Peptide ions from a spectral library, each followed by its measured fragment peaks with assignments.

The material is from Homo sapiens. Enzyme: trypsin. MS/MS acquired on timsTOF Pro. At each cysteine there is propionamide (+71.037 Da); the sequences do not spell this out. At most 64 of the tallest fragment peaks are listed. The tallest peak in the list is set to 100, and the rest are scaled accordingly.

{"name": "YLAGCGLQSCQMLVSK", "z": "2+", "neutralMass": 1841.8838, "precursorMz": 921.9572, "ions": [[234.148,42,"y2"],[250.166,25],[261.164,25],[272.174,35],[277.158,31,"b2"],[332.202,48],[333.218,57,"y3"],[375.200,53],[431.265,66],[443.188,42],[446.298,51,"y4"],[468.260,30],[474.232,43],[501.280,60],[528.182,30],[544.355,67],[547.759,54],[572.316,58],[577.337,58,"y5"],[581.273,27],[583.281,85],[597.268,44],[608.293,34],[613.294,37],[636.277,52,"b6"],[667.307,36],[714.379,29],[714.860,33],[715.362,89],[720.343,31],[721.378,32],[731.367,32,"b7-H2O"],[734.357,36],[748.358,65,"y13^2"],[749.366,100,"b7"],[762.323,29],[783.877,81,"y14^2"],[823.381,29],[838.394,38],[872.409,31],[877.427,43,"b8"],[880.451,27],[886.426,26],[913.448,53,"parent-NH3^2"],[913.938,47],[924.403,42],[924.452,26],[966.476,76,"y8"],[1006.532,30],[1048.541,38],[1056.541,41],[1066.991,27],[1094.528,82,"y9"],[1095.518,45],[1097.529,33],[1161.612,62],[1165.546,77],[1189.587,28,"y10-H2O"],[1203.579,44],[1232.665,32],[1264.646,71,"y11"],[1335.661,79],[1336.638,29],[1428.709,39]]}
P(correct): 99%

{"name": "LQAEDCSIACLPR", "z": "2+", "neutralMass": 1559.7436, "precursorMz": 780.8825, "ions": [[242.154,31,"b2"],[272.175,21,"y2"],[273.175,10],[313.189,31,"b3"],[347.231,10],[385.255,30,"y3"],[425.204,8,"b4-NH3"],[442.232,17,"b4"],[467.225,10],[472.181,11],[476.181,12],[498.221,9],[518.271,15],[532.224,8],[557.258,22,"b5"],[557.279,9],[559.305,56,"y4"],[560.301,15],[560.316,9],[561.272,12],[573.204,8],[583.214,7],[602.837,12],[608.261,9],[611.277,9],[617.328,14],[630.341,100,"y5"],[634.184,8],[649.308,22],[660.304,9,"y11^2"],[676.345,21],[713.316,8],[715.343,15,"y12-H2O^2"],[724.836,8],[729.831,9],[731.308,15,"b6"],[731.469,13],[743.425,35,"y6"],[745.392,7],[745.422,9],[763.348,9],[772.367,9,"parent-NH3^2"],[772.401,8],[772.870,11,"parent-NH3^2 M+1"],[773.402,11],[782.856,8],[830.456,53,"y7"],[861.502,8],[931.425,9,"b8"],[935.518,8],[971.458,7],[972.530,9],[973.399,10],[992.518,16],[1004.493,25,"y8"],[1004.525,13],[1079.582,20],[1086.504,10],[1119.526,29,"y9"],[1248.572,46,"y10"],[1250.570,8],[1303.618,8],[1319.608,55,"y11"],[1321.598,29]]}
P(correct): 99%